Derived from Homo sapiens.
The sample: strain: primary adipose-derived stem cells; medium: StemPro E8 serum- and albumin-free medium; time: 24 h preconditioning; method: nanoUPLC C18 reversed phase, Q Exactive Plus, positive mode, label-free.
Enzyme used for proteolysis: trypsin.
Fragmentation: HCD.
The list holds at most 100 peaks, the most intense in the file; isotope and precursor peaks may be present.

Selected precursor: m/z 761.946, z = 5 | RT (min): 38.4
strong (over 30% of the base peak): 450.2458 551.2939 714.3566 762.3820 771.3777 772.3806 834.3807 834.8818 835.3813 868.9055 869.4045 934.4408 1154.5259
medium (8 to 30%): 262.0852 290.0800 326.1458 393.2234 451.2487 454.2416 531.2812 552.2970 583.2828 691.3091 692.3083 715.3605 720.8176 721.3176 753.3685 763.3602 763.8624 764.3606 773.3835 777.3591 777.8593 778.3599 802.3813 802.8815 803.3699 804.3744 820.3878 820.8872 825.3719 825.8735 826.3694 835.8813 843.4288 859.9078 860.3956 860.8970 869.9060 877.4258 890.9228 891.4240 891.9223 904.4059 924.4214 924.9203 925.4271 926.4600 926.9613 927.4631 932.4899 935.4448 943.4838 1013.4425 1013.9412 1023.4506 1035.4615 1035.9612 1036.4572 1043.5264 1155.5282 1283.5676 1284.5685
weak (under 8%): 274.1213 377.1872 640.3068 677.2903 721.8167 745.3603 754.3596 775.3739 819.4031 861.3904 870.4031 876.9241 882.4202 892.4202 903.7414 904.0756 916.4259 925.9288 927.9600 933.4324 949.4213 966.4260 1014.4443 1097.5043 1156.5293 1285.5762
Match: KDSSLC(cam)KLC(cam)M(ox)GSGLNLC(cam)EPNNKEGYYGYTGAFR
Conf.: 99%
Intensity explained: 80%
Bond coverage: 19 of 32
Species: Homo sapiens
Residues whose order the peaks leave open: K1-L5, C9-G13, P19-K22, A31-R33
Fragment matches:
393.2234  y3
450.2458  y4
551.2939  y5
714.3566  y6
771.3777  y7
934.4408  y8
1097.5043  y9
1154.5259  y10
1283.5676  y11
868.9055  y15(2+)
933.4324  y16(2+)
1013.4425  y17(2+)
531.2812  b5
691.3091  b6
819.4031  b7
932.4899  b8
720.8176  b13(2+)
777.3591  b14(2+)
834.3807  b15(2+)
890.9228  b16(2+)
1035.4615  b18(2+)
903.7414  b24(3+)
753.3685  y7-H2O
377.1872  y7-H2O(2+)
916.4259  y8-H2O
860.3956  y15-NH3(2+)
924.4214  y16-H2O(2+)
802.3813  b7-NH3
825.3719  b15-H2O(2+)
825.8735  b15-NH3(2+)
262.0852  int(C(cam)E-CO)
274.1213  int(LC(cam))
290.0800  int(C(cam)E)
326.1458  int(PNN)
454.2416  int(PNNK)
583.2828  int(PNNKE)
640.3068  int(PNNKEG)
451.2487  y4 iso1
552.2970  y5 iso1
692.3083  b6 iso1
715.3605  y6 iso1
721.3176  b13(2+) iso1
721.8167  b13(2+) iso2
772.3806  y7 iso1
773.3835  y7 iso2
777.8593  b14(2+) iso1
778.3599  b14(2+) iso2
826.3694  b15-NH3(2+) iso1
834.8818  b15(2+) iso1
835.3813  b15(2+) iso2
835.8813  b15(2+) iso3
860.8970  y15-NH3(2+) iso1
869.4045  y15(2+) iso1
869.9060  y15(2+) iso2
870.4031  y15(2+) iso3
891.4240  b16(2+) iso1
891.9223  b16(2+) iso2
892.4202  b16(2+) iso3
904.0756  b24(3+) iso1
904.4059  b24(3+) iso2
924.9203  y16-H2O(2+) iso1
925.4271  y16-H2O(2+) iso2
925.9288  y16-H2O(2+) iso3
935.4448  y8 iso1
1013.9412  y17(2+) iso1
1014.4443  y17(2+) iso2
1035.9612  b18(2+) iso1
1036.4572  b18(2+) iso2
1155.5282  y10 iso1
1156.5293  y10 iso2
1284.5685  y11 iso1
1285.5762  y11 iso2